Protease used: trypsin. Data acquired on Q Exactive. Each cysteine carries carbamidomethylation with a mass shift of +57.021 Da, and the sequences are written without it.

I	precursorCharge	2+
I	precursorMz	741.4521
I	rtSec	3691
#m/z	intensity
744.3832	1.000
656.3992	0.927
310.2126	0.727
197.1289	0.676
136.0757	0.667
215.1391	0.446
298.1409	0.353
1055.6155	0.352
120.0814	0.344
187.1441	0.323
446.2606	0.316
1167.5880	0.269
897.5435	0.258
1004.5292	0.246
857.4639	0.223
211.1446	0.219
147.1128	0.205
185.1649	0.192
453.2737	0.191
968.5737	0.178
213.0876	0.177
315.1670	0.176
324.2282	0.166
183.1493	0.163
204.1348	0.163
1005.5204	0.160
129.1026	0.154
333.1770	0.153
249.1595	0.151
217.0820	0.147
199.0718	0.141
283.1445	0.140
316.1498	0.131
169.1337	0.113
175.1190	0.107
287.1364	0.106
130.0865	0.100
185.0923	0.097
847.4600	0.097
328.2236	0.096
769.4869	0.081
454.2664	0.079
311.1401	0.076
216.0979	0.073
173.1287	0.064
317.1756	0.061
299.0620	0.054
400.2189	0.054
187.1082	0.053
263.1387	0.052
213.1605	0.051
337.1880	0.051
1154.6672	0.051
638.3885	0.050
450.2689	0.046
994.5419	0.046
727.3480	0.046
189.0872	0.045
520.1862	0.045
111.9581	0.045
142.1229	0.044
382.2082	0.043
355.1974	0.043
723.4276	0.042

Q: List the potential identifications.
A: ITLVSAGALPILEGK (99%)

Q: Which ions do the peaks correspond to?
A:
y_1-H2O+: 129.1026
y_1-NH3+: 130.0865
y_1+: 147.1128
int(LP-CO): 183.1493
int(LV-CO): 185.1649
y_2-NH3+: 187.1082
a_2+: 187.1441
b_2-H2O+: 197.1289
y_2+: 204.1348
int(LP): 211.1446
int(LV): 213.1605
b_2+: 215.1391
int(SAG): 216.0979
int(SAGA): 287.1364
b_3-H2O+: 310.2126
y_3-H2O+: 315.1670
y_3-NH3+: 316.1498
int(LPI): 324.2282
b_3+: 328.2236
y_3+: 333.1770
y_4+: 446.2606
int(PILE): 453.2737
y_6-H2O+: 638.3885
y_6+: 656.3992
y_7+: 769.4869
y_9+: 897.5435
y_10+: 968.5737
y_11+: 1055.6155
y_12+: 1154.6672

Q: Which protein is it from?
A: NHL repeat-containing protein (TPE_1926, S5ZVR2, Treponema pedis), residues 511 to 525.

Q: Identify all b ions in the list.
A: b2 and b3.

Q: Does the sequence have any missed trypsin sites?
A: Zero missed sites.